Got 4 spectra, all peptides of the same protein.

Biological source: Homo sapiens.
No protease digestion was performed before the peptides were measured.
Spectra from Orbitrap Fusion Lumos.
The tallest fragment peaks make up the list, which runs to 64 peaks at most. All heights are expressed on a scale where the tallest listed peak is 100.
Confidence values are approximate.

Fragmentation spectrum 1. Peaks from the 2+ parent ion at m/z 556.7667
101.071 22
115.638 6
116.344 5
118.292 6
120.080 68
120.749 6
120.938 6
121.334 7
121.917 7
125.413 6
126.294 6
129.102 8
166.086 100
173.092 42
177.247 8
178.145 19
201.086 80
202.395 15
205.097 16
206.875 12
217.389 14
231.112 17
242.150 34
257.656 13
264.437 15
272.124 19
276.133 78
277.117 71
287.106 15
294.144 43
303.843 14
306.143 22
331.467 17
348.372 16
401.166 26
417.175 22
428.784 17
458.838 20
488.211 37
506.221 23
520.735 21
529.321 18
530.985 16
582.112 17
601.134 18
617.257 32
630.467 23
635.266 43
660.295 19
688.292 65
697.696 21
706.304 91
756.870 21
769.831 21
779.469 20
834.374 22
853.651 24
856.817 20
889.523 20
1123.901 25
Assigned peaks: y1 +F = 166.086, y2 +Q = 294.144, b2 +AE = 201.086, b3 +A = 272.124, b4 +E = 401.166, b6 +SF = 635.266, b7 +A = 706.304, y2-H2O = 276.133, y2-NH3 = 277.117, b6-H2O = 617.257, b7-H2O = 688.292, a2 = 173.092, IQ internal = 242.150, SFA internal = 306.143, immonium Q = 101.071, immonium F = 120.080
Likeliest peptide: AEAESFAIQF
Estimated confidence: 99%

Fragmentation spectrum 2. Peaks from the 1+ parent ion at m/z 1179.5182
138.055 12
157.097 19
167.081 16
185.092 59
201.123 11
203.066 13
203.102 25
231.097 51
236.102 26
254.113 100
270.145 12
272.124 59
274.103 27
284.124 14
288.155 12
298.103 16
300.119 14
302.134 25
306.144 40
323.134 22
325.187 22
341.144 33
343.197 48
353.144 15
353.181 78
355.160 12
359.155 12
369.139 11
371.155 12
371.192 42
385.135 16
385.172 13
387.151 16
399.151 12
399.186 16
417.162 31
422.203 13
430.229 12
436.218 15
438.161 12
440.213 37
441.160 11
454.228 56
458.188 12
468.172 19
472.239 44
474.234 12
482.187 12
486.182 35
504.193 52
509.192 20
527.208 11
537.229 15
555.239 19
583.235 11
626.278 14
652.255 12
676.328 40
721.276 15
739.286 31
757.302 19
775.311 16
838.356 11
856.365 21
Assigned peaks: y2 +TW = 306.144, y6 = 676.328, b2 +TE = 231.097, b3 +A = 302.134, b4 +D = 417.162, b5 +S = 504.193, b8 +PSS = 775.311, y4-H2O = 474.234, b5-H2O = 486.182, b6-H2O = 583.235, b8-H2O = 757.302, b9-H2O = 856.365, a2 = 203.102, SPS-H2O internal = 254.113, SVT-H2O internal = 270.145, SPS internal = 272.124, ADS internal = 274.103, SVT internal = 288.155, DSP internal = 300.119, SPSS internal = 359.155, ADSP internal = 371.155, PSSV internal = 371.192, DSPS internal = 387.151, PSSVT internal = 472.239
Likeliest peptide: TEADSPSSVTW
Estimated confidence: 99%

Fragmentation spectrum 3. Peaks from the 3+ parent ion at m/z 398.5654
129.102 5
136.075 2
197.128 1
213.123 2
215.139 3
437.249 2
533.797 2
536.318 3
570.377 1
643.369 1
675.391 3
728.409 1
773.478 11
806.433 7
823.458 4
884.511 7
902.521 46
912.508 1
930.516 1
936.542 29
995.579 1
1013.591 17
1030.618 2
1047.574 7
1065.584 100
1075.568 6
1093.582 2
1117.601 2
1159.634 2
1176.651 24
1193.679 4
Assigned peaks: y3 +VRY = 437.249, y4 +V = 536.318, y6 +MR = 823.458, y7 +I = 936.542, y8 +E = 1065.584, y5-NH3 = 675.391, y6-NH3 = 806.433, y8-H2O = 1047.574, b8-NH3 = 995.579, parent = 1193.679, immonium Y = 136.075
Likeliest peptide: KEIMRVVRY
Estimated confidence: 99%

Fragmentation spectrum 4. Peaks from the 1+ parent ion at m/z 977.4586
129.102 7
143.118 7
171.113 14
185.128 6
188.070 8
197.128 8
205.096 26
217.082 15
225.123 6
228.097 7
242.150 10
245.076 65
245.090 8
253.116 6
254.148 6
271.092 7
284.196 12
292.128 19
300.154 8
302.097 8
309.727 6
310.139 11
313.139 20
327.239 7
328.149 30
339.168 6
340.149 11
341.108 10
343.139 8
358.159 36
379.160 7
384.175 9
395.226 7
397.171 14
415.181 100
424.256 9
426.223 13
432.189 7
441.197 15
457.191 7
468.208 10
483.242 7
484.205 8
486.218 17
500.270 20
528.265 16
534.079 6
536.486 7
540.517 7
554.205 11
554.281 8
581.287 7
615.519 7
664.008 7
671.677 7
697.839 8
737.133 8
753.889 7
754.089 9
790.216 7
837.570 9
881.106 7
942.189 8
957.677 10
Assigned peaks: y1 +W = 205.096, y2 +S = 292.128, y3 +S = 379.160, b2 +DE = 245.076, b3 +L = 358.159, b4 +G = 415.181, b5 +L = 528.265, y4-H2O = 432.189, b4-H2O = 397.171, b6-H2O = 581.287, a2 = 217.082, a5 = 500.270, GLA internal = 242.150, LGL internal = 284.196, ELG internal = 300.154
Likeliest peptide: DELGLASSW
Estimated confidence: 99%

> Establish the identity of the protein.
Kinetochore-associated protein 1 (KNTC1, P50748).